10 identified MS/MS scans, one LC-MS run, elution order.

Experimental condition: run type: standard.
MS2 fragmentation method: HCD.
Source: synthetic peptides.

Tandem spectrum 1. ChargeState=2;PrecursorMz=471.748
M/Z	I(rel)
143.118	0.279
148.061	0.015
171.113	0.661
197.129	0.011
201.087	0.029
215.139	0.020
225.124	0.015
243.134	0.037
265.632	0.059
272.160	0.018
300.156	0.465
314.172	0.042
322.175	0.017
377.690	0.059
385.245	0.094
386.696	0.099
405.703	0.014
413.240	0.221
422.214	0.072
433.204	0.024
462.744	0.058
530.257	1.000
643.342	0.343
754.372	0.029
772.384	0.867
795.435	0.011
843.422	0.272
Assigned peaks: a2 = 143.12, y1 = 148.06, b2 = 171.11, internal AE = 201.09, internal EL-CO = 215.14, internal EL-H2O = 225.12, internal EL = 243.13, y4^2 = 265.63, a3 = 272.16, b3 = 300.16, internal AEL = 314.17, y5^2 = 322.18, y6-H2O^2 = 377.69, a4 = 385.25, y6^2 = 386.70, b4 = 413.24, y7^2 = 422.21, y3 = 433.20, parent-H2O^2 = 462.74, y4 = 530.26, y5 = 643.34, y6-H2O = 754.37, y6 = 772.38, b7 = 795.44, y7 = 843.42
Proposed peptide: VAELPREE
Probability correct: 99%
Not ruled out: none in contention
Bonds covered: 6 of 7
Precursor neutral mass: 941.481 Da

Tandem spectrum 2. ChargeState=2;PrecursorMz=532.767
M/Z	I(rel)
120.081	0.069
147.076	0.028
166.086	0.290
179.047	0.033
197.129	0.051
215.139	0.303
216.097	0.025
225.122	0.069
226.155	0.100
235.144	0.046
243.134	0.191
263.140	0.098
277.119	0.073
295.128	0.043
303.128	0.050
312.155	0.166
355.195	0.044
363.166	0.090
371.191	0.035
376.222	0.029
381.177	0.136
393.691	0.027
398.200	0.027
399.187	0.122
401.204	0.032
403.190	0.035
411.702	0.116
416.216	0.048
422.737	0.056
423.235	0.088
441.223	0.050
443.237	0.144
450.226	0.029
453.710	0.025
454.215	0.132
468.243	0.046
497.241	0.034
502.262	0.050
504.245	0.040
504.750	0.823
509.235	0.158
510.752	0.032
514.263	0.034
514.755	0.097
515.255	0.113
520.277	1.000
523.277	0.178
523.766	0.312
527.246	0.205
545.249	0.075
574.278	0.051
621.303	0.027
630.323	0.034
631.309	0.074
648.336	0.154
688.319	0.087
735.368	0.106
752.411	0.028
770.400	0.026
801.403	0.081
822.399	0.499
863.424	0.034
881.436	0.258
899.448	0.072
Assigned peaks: imm(F) = 120.08, y1 = 166.09, a2 = 215.14, internal SQ = 216.10, b2-H2O = 225.12, internal PK = 226.16, b2 = 243.13, y2-H2O = 277.12, y2 = 295.13, internal SSQ = 303.13, b3-H2O = 312.16, internal PKE = 355.20, b4-H2O = 399.19, y7-NH3^2 = 403.19, y7^2 = 411.70, internal ISSQ = 416.22, b8-H2O^2 = 441.22, b8^2 = 450.23, y8^2 = 468.24, y4-H2O = 502.26, y4 = 520.28, parent-H2O^2 = 523.77, b5-H2O = 527.25, b5 = 545.25, y5-H2O = 630.32, y5-NH3 = 631.31, y5 = 648.34, y6 = 735.37, b7 = 770.40, y7 = 822.40, b8-H2O = 881.44, b8 = 899.45
Proposed peptide: EISSQPKEF
Probability correct: 99%
Not ruled out: none in contention
Bonds covered: 7 of 8
Precursor neutral mass: 1063.519 Da

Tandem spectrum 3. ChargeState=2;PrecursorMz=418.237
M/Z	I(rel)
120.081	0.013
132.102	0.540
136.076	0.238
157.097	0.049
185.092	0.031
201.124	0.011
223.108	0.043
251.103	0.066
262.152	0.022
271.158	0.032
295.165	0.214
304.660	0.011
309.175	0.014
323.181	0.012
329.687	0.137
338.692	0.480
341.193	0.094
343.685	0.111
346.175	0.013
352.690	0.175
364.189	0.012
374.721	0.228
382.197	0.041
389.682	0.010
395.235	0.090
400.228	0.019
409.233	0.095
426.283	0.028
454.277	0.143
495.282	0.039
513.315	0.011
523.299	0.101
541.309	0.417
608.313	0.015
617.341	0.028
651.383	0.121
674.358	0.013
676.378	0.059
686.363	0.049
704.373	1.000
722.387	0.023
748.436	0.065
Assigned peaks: y1 = 132.10, imm(Y) = 136.08, a2 = 157.10, b2 = 185.09, internal IS = 201.12, internal SY-CO = 223.11, internal SY = 251.10, b5-H2O^2 = 262.15, b5^2 = 271.16, y2 = 295.17, b3-H2O = 323.18, b3 = 341.19, b6-H2O^2 = 343.69, b6^2 = 352.69, y3-H2O = 364.19, y6^2 = 374.72, y3 = 382.20, parent-H2O^2 = 409.23, a4 = 426.28, b4 = 454.28, y4 = 495.28, a5 = 513.32, b5-H2O = 523.30, b5 = 541.31, internal PRISY = 617.34, y5 = 651.38, a6 = 676.38, b6-H2O = 686.36, b6 = 704.37, y6 = 748.44
Proposed peptide: SPRISYL
Probability correct: 99%
Not ruled out: none in contention
Bonds covered: 6 of 6
Precursor neutral mass: 834.459 Da

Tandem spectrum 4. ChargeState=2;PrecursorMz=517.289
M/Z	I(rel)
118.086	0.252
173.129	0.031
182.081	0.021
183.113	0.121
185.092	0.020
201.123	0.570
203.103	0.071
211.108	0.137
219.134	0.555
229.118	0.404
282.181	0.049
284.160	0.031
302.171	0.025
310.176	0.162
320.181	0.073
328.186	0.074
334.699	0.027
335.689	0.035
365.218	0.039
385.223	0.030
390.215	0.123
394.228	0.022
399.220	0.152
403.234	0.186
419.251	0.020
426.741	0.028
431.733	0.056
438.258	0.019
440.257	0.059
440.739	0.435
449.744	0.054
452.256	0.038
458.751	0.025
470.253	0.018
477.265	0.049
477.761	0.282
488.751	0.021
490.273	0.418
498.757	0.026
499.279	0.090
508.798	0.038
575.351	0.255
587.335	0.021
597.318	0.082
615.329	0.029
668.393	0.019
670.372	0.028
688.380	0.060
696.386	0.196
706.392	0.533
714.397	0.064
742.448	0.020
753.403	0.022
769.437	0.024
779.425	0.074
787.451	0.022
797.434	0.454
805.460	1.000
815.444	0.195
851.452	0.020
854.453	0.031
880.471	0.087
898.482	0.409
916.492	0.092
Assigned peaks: y1 = 118.09, internal TT-H2O = 185.09, a2 = 201.12, internal TT = 203.10, b2-H2O = 211.11, y2 = 219.13, b2 = 229.12, y3-H2O = 302.17, b3-H2O = 310.18, y3 = 320.18, b3 = 328.19, y7-H2O^2 = 394.23, b7-H2O^2 = 399.22, y7^2 = 403.23, y4 = 419.25, b8-H2O^2 = 449.74, b8^2 = 458.75, y5 = 575.35, a5 = 587.34, b5-H2O = 597.32, b5 = 615.33, y6-H2O = 688.38, b6-H2O = 696.39, y6 = 706.39, b6 = 714.40, y7-H2O = 787.45, b7-H2O = 797.43, y7 = 805.46, b7 = 815.44, b8-H2O = 898.48, b8 = 916.49
Proposed peptide: EVVMRVTTV
Probability correct: 99%
Not ruled out: none in contention
Bonds covered: 7 of 8
Precursor neutral mass: 1032.563 Da

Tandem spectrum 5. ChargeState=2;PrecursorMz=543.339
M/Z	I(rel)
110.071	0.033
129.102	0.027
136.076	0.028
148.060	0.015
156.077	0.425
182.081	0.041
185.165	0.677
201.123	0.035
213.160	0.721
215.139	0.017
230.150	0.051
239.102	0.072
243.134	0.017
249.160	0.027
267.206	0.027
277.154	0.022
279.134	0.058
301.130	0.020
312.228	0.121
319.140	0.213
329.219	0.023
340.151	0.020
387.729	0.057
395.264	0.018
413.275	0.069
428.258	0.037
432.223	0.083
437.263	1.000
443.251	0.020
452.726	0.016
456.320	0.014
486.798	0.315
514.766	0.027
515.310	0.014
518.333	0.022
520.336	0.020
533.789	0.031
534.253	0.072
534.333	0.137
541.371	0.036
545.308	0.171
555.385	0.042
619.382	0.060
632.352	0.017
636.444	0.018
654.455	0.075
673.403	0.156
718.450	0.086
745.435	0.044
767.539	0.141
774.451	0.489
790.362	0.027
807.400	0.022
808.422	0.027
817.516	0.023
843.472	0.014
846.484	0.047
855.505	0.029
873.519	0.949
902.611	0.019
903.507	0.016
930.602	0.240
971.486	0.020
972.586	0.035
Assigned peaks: imm(H) = 110.07, imm(Y) = 136.08, y1 = 156.08, a2 = 185.17, internal VT = 201.12, b2 = 213.16, internal TK = 230.15, internal IY-CO = 249.16, internal IY = 277.15, y2-H2O = 301.13, b3 = 312.23, y2 = 319.14, internal VTK = 329.22, y6^2 = 387.73, b4-H2O = 395.26, b4 = 413.28, y7-H2O^2 = 428.26, y3 = 432.22, y7^2 = 437.26, internal TKLI = 456.32, y8^2 = 486.80, internal KLIY = 518.33, parent-H2O^2 = 534.33, b5 = 541.37, y4 = 545.31, b6-H2O = 636.44, b6 = 654.46, y5 = 673.40, b7 = 767.54, y6 = 774.45, y7-H2O = 855.51, y7 = 873.52, a8 = 902.61, b8 = 930.60, y8 = 972.59
Proposed peptide: LVVTKLIYH
Probability correct: 99%
Not ruled out: none in contention
Bonds covered: 8 of 8
Precursor neutral mass: 1084.663 Da

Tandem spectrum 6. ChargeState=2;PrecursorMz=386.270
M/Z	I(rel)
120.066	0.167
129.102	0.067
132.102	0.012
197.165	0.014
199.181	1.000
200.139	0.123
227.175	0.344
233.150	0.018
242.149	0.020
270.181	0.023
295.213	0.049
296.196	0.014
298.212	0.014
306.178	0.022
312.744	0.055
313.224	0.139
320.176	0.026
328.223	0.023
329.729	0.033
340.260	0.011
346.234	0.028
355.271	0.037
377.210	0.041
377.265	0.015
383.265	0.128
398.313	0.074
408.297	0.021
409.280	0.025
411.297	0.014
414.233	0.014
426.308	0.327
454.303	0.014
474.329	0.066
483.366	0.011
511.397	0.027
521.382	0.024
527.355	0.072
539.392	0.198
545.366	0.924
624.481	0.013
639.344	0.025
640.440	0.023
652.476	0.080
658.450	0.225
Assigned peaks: y1 = 120.07, a2 = 199.18, internal AK = 200.14, b2 = 227.18, y2 = 233.15, b3 = 298.21, internal LAK = 313.22, y3-H2O = 328.22, y6^2 = 329.73, y3 = 346.23, internal KLL = 355.27, parent-H2O^2 = 377.27, a4 = 398.31, b4-H2O = 408.30, b4-NH3 = 409.28, b4 = 426.31, y4 = 474.33, a5 = 511.40, b5-H2O = 521.38, y5-H2O = 527.36, b5 = 539.39, y5 = 545.37, a6 = 624.48, y6-H2O = 640.44, b6 = 652.48, y6 = 658.45
Proposed peptide: LLAKLLT
Probability correct: 99%
Not ruled out: none in contention
Bonds covered: 6 of 6
Precursor neutral mass: 770.525 Da

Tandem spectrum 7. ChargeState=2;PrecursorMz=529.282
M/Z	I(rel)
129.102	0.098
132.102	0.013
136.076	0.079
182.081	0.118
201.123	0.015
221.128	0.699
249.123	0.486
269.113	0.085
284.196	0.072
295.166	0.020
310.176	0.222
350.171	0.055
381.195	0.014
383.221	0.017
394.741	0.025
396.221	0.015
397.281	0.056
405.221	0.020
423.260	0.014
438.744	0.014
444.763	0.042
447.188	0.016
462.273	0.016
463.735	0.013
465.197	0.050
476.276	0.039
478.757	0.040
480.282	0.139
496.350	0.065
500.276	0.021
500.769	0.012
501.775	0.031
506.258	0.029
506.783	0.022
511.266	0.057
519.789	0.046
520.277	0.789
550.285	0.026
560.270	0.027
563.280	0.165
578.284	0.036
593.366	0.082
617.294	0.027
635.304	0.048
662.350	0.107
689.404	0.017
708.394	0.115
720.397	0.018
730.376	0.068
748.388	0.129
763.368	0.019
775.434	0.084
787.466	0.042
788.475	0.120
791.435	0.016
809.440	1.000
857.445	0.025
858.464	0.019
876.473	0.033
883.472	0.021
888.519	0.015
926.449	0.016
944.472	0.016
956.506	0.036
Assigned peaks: imm(Y) = 136.08, y1 = 182.08, a2 = 221.13, b2 = 249.12, internal IGI = 284.20, y2 = 310.18, b3 = 350.17, y7-H2O^2 = 396.22, y7^2 = 405.22, y3 = 423.26, b8^2 = 438.74, b4-H2O = 447.19, y4-H2O = 462.27, b4 = 465.20, y8^2 = 478.76, y4 = 480.28, parent-H2O^2 = 520.28, a5 = 550.29, b5-H2O = 560.27, b5 = 578.28, y5 = 593.37, b6-H2O = 617.29, b6 = 635.30, y6 = 708.39, a7 = 720.40, b7-H2O = 730.38, b7 = 748.39, y7-H2O = 791.44, y7 = 809.44, b8-H2O = 858.46, y8 = 956.51
Proposed peptide: TFTDIGIKY
Probability correct: 99%
Not ruled out: none in contention
Bonds covered: 8 of 8
Precursor neutral mass: 1056.549 Da

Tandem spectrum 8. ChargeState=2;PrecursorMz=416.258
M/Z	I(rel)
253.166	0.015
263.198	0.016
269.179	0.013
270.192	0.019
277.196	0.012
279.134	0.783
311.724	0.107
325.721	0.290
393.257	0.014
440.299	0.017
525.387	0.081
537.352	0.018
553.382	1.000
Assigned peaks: b2-NH3 = 253.17, b2 = 270.19, b5^2 = 277.20, y2 = 279.13, b6^2 = 325.72, b4 = 440.30, a5 = 525.39, b5 = 553.38
Proposed peptide: LRLGLPY
Probability correct: 95%
Not ruled out: none in contention
Bonds covered: 4 of 6
Precursor neutral mass: 830.501 Da

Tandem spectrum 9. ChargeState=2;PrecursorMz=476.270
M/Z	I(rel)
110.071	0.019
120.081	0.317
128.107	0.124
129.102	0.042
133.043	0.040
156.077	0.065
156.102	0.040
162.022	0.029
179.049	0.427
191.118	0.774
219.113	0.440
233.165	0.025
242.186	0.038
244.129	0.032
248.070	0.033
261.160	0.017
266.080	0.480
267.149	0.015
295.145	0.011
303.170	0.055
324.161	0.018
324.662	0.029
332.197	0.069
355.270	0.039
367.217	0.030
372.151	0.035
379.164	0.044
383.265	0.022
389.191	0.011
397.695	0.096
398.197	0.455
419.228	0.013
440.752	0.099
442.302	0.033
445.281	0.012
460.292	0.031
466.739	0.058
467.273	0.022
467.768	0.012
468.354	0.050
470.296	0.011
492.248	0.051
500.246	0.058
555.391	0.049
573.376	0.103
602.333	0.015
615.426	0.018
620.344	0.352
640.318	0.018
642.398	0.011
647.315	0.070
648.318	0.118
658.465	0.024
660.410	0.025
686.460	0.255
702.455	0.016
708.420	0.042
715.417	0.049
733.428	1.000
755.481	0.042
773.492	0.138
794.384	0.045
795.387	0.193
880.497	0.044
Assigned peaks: imm(F) = 120.08, imm(C(cam)) = 133.04, y1 = 179.05, a2 = 191.12, b2 = 219.11, internal FL-CO = 233.17, internal LK = 242.19, y2-H2O = 248.07, internal FL = 261.16, y2 = 266.08, b3 = 332.20, internal LKI = 355.27, y6^2 = 367.22, y3 = 379.16, y7^2 = 440.75, internal KILS = 442.30, b4 = 460.29, internal LKIL = 468.35, y4 = 492.25, b5 = 573.38, y5-H2O = 602.33, y5 = 620.34, a6 = 658.47, b6 = 686.46, y6-H2O = 715.42, y6 = 733.43, b7-H2O = 755.48, b7 = 773.49, y7 = 880.50
Proposed peptide: AFLKILSC[Carbamidomethyl]
Probability correct: 99%
Not ruled out: none in contention
Bonds covered: 7 of 7
Precursor neutral mass: 950.525 Da

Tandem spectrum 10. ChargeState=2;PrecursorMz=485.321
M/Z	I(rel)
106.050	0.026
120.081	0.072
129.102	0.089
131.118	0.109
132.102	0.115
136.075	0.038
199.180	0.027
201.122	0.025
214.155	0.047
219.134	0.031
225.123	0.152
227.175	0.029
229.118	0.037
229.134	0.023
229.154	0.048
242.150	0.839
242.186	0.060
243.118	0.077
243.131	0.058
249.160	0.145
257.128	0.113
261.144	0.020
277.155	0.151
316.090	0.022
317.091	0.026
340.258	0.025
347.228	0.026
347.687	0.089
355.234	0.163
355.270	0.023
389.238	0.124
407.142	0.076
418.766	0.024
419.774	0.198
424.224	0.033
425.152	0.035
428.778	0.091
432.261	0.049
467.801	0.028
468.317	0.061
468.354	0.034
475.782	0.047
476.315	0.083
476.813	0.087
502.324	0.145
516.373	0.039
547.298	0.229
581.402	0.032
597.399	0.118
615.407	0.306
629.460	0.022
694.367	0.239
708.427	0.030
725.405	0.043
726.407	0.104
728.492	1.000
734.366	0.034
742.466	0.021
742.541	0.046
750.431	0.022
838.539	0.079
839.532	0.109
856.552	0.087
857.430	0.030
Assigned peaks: y1 = 132.10, internal II-CO = 199.18, a2 = 214.16, b2-NH3 = 225.12, internal II = 227.18, b2 = 242.15, internal LK = 242.19, y2-H2O = 243.13, y2 = 261.14, internal IIL = 340.26, b3 = 355.23, internal ILK = 355.27, y3 = 389.24, b7^2 = 419.77, y7^2 = 428.78, b4 = 468.32, internal IILK = 468.35, parent-H2O^2 = 476.32, parent-NH3^2 = 476.81, y4 = 502.32, b5 = 581.40, y5-H2O = 597.40, y5 = 615.41, y6 = 728.49, b7 = 838.54, y7 = 856.55
Proposed peptide: IQIILKEL
Probability correct: 99%
Not ruled out: none in contention
Bonds covered: 7 of 7
Precursor neutral mass: 968.627 Da